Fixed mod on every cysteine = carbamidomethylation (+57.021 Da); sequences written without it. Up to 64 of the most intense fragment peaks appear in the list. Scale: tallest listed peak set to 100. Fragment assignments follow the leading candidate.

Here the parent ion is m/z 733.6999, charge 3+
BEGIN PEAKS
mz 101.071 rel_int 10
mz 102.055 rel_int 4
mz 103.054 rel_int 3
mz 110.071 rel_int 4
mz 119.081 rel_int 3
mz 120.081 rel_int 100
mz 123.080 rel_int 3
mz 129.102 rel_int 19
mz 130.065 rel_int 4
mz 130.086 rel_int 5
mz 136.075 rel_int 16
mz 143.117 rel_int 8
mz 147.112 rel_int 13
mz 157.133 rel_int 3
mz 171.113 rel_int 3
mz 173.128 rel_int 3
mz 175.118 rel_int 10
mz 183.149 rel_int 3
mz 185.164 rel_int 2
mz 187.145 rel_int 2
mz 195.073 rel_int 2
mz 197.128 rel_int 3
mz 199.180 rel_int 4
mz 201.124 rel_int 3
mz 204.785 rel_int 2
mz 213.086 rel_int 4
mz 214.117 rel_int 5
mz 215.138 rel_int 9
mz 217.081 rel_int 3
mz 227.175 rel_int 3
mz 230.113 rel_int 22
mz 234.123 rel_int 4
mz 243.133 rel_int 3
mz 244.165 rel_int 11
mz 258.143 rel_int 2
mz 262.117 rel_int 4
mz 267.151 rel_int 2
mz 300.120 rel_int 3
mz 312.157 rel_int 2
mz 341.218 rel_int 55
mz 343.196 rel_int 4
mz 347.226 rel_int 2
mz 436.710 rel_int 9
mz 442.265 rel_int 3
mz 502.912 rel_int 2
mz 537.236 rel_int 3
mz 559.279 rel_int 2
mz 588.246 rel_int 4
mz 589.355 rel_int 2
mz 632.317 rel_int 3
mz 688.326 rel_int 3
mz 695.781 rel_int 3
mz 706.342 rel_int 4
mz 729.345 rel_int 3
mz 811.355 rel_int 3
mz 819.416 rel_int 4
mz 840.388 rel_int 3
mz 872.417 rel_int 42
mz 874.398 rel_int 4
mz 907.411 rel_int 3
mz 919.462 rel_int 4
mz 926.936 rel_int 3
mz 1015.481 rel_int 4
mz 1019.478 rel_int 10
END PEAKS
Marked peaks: 101.07 -> imm. Q | 120.08 -> imm. F | 129.10 -> y1-H2O | 130.09 -> y1-NH3 | 147.11 -> y1 | 171.11 -> y3 2+ | 187.15 -> internal TL-CO | 197.13 -> internal TL-H2O | 213.09 -> b2-NH3 | 214.12 -> internal VN | 215.14 -> internal TL | 217.08 -> internal DT | 230.11 -> b2 | 234.12 -> internal NF-CO | 244.17 -> y2 | 262.12 -> internal NF | 300.12 -> internal PDS | 341.22 -> y3 | 343.20 -> b3 | 436.71 -> y8 2+ | 442.27 -> y4 | 688.33 -> b6-H2O | 706.34 -> b6 | 819.42 -> b7 | 872.42 -> y8 | 1019.48 -> y9
Likeliest peptide: TQLFDTLVNFFPDSMTPPK at M+1 [0.85]
Modifications: none
Chemical formula: C102H152N22O30S
Calculated mass: 2197.0765 Da
Bond coverage: 10 of 18
Taxon: Homo sapiens
Precursor neutral mass: 2198.078 Da (M+1 peak)

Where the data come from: The sample is from Homo sapiens. Recorded for this sample: strain: primary erythroid progenitor (CFU-E) cells; material: whole cell lysate; clinical group: healthy donor; treatment: unstimulated, growth factor deprived; method: label-free LC-MS/MS, Q Exactive. The digesting enzyme was trypsin. Fragmentation was carried out by HCD.